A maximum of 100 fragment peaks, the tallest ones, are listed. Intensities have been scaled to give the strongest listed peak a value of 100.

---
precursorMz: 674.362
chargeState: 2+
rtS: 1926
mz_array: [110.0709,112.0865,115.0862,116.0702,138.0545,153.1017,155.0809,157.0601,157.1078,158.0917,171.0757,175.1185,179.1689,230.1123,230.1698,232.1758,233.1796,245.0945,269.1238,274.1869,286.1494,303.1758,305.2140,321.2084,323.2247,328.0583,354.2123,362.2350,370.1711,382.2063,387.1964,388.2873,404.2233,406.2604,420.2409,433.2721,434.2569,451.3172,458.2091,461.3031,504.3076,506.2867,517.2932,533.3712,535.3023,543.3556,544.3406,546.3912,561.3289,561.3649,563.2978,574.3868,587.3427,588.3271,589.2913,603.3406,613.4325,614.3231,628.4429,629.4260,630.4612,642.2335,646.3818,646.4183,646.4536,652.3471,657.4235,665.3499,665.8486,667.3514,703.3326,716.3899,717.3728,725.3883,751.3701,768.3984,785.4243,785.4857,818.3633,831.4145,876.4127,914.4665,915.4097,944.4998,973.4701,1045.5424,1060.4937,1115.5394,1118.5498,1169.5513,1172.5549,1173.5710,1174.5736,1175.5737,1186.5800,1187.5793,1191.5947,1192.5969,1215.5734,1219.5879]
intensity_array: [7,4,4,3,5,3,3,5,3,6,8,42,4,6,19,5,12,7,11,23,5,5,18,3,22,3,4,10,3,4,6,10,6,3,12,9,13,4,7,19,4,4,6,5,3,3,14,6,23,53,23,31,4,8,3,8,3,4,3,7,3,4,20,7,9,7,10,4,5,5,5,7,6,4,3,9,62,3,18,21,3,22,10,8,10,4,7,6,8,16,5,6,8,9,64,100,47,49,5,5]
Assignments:
785.4243  y7
175.1185  y1
563.2978  b2
914.4665  y8
831.4145  b5
305.2140  whole tag
434.2569  b1
269.1238  int(PGN)
768.3984  y7-17
944.4998  b6
158.0917  y1-17
404.2233  y3
717.3728  b4
387.1964  y3-17
303.1758  y2
665.8486  prec-17^2
286.1494  y2-17
665.3499  prec-18^2
1045.5424  b7
614.3231  y5-17
112.0865  immonium R-17
382.2063  int(PGNI)
535.3023  a2
157.1078  y1-18
406.2604  a1
Candidates, best first:
1. [+304.2071]-EEPGNITQR	99%
PTMs: a TMTpro tag on the N-terminus
Matched intensity: 25%
Bond coverage: 7 of 8
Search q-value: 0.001
Protein: Spectrin alpha chain, erythrocytic 1 (SPTA1, P02549)
Residues: 1048-1056
Species: Homo sapiens
Observed mass: 1346.709 Da

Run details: The sample comes from Homo sapiens. The proteins underwent trypsin digestion. Fragmentation by HCD; spectra measured on Orbitrap Exploris 480.